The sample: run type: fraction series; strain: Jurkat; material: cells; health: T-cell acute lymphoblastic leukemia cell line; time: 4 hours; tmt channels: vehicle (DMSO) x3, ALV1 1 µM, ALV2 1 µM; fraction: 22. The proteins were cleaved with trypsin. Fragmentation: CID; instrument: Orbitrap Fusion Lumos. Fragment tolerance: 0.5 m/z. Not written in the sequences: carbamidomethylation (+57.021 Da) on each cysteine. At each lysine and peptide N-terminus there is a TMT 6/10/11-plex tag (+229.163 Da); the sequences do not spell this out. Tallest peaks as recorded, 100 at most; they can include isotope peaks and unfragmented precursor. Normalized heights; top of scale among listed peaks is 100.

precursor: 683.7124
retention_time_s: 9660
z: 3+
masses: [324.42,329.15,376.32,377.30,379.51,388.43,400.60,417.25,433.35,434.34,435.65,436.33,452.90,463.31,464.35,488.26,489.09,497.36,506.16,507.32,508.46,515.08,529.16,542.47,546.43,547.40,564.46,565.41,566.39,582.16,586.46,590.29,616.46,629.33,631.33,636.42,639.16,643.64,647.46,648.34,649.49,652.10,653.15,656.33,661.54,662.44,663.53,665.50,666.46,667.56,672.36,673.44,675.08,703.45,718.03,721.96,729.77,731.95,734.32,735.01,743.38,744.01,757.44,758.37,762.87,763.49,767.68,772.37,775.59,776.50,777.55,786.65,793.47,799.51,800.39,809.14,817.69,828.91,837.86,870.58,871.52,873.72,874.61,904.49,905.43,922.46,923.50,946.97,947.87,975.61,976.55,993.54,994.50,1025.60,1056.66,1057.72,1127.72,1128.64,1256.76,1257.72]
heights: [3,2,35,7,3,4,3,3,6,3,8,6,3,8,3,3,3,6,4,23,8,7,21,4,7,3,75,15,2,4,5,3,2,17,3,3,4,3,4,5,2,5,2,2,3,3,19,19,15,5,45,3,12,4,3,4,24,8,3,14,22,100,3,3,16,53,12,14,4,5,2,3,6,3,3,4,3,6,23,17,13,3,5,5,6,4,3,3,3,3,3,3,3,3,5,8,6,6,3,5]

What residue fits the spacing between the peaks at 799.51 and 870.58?
The separation is 71.07, consistent with alanine (A) at residue mass 71.04.

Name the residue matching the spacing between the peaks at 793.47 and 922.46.
Taking the difference yields 128.99, in agreement with glutamate (E), residue mass 129.04.

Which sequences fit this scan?
ALATVNAWAEQTGMK
Estimated confidence: 0.99
Also possible: none found

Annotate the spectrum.
y1+ 376.32
y1+ M+1 377.30
b7++ 435.65
y7++ 497.36
y2+ 507.32
y2+ M+1 508.46
b8++ 529.16
y3+ or b9++ 564.46
b4+ 586.46
b10++ 629.33
y4-H2O+ 647.46
y4+ 665.50
b12++ 743.38
b13-H2O++ 762.87
b13++ 772.37
y5-NH3+ 776.50
y5-NH3+ M+1 777.55
y5+ 793.47
b6+ 799.51
b14++ 837.86
b7+ 870.58
y6-H2O+ 904.49
y6+ 922.46
y6+ M+1 923.50
y7+ 993.54
b8+ 1056.66
b9+ 1127.72
b10+ 1256.76

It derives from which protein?
Cytoskeleton-associated protein 5 (CKAP5, Q14008), residues 961 to 975.

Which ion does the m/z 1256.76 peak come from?
The peak at m/z 1256.76 belongs to b10+, i.e. the first 10 residues (ALATVNAWAE), charge 1+.

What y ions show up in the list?
y1, y2, y4, y5, y6 and y7.